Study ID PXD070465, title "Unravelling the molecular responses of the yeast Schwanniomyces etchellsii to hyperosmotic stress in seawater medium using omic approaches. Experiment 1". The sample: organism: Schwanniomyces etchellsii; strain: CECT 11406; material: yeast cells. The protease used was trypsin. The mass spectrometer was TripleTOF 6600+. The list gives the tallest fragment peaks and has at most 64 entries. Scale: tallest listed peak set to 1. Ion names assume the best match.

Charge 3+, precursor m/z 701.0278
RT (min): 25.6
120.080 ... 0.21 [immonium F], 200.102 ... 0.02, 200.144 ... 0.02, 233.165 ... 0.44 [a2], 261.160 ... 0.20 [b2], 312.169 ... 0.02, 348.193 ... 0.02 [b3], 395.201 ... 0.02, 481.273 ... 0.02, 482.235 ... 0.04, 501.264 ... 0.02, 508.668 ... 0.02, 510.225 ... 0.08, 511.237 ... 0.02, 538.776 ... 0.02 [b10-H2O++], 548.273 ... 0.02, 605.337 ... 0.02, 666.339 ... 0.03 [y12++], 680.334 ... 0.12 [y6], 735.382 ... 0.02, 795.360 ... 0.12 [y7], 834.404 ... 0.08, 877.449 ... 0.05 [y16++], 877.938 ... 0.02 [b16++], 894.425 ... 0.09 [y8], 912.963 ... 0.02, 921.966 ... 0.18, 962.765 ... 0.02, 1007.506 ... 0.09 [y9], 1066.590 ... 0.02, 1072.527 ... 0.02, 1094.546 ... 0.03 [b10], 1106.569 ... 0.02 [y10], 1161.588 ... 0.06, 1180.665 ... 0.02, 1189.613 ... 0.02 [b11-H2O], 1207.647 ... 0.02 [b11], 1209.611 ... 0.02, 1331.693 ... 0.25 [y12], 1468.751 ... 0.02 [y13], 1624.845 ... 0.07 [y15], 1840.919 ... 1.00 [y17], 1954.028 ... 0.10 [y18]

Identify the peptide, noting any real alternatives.
FISEGVHPQVIVDGFETAR
Posterior probability: 0.99

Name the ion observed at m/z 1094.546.
The ion observed at m/z 1094.546 is b10. It represents the first 10 residues (FISEGVHPQV), charge 1+.